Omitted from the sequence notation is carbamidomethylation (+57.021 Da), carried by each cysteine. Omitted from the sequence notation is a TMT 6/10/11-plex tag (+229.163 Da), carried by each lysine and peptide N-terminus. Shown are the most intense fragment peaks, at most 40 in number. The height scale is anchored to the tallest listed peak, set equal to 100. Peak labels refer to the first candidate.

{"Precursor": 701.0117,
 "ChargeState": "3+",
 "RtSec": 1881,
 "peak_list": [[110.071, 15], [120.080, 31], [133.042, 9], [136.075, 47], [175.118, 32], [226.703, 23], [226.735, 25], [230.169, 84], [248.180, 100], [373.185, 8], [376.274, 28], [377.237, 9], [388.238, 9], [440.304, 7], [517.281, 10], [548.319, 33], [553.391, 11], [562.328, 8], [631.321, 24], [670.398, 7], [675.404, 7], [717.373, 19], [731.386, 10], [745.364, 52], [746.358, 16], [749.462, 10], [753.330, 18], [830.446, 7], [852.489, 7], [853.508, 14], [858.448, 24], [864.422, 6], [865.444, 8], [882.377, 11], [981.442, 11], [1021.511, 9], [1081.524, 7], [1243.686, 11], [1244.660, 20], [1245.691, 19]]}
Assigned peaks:
| m/z | ion |
|---|---|
| 120.080 | imm(F) |
| 136.075 | imm(Y) |
| 175.118 | y1 |
| 230.169 | tag ion |
| 388.238 | b2 |
| 517.281 | b3 |
| 631.321 | b4 |
| 717.373 | a5 |
| 745.364 | b5 |
| 746.358 | b5 isotope |
| 753.330 | y6 |
| 830.446 | a6 |
| 858.448 | b6 |
| 882.377 | y7 |
| 981.442 | y8 |
| 1021.511 | b7 |
Peptide matches:
  SAENNLYVVEGMQFDR (very high)
Theoretical neutral mass: 2100.0149 Da; Error: -0.8 ppm; Intensity explained: 50%; Backbone bonds with an ion: 10 of 15

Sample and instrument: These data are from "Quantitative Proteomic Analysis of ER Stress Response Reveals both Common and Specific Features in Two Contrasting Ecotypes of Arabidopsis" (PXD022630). The sample analysed here came from Arabidopsis thaliana. Conditions of this sample: material: whole seedlings. Digestion was done with trypsin. Tandem mass spectra were obtained on Q Exactive by means of HCD fragmentation.